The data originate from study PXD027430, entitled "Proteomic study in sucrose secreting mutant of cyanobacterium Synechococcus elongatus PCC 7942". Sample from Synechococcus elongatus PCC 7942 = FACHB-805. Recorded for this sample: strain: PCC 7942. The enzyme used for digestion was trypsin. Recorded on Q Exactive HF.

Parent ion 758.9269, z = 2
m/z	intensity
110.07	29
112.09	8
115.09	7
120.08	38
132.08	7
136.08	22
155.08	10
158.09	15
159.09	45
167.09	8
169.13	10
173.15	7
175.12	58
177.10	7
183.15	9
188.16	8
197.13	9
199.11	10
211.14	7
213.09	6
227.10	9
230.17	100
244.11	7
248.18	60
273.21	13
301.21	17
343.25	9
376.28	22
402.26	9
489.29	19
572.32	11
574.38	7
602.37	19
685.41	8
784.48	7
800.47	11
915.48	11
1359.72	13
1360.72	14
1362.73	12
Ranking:
1. (tmt)-ATSLPTWLGWR: firm, 99%
PTMs: a TMT 6/10/11-plex tag on the N-terminus; Chemical formula: C69[13C]4H110N17[15N]O17; Mass error: -0.6 ppm; Explained intensity: 48%; Species: Synechococcus elongatus; Observed mass: 1515.839 Da; Order not shown by the fragments: P5-T6, W7-W10
Marked peaks: 112.09 is R-NH3 immonium, 158.09 is y1-NH3+, 159.09 is W immonium, 175.12 is y1+, 230.17 is tag ion, 273.21 is a1+, 301.21 is b1+, 402.26 is b2+, 489.29 is b3+, 574.38 is a4+, 602.37 is b4+, 800.47 is b6+, 915.48 is y7+